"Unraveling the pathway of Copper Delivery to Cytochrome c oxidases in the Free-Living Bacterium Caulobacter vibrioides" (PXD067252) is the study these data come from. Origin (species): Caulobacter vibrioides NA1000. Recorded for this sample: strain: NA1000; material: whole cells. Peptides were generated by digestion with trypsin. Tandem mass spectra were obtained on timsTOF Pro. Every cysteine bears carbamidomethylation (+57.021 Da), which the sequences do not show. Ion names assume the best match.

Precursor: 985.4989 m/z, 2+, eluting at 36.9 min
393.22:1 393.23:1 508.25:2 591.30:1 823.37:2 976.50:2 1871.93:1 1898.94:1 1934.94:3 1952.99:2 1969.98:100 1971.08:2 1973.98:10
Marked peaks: 591.30 = y5, 1898.94 = y16, 393.22 = b4, 508.25 = b5 +D, 823.37 = b7 +EW, 976.50 = prec-H2O 2+, 1969.98 = prec
Rank 1: AHALDEWIDVTKDESLK - high, 90%
Modified residues: none
Calculated monoisotopic mass: 1968.9793 Da
Share of listed intensity explained: 85%
Bond coverage: 5 of 16
Neutral mass: 1968.983 Da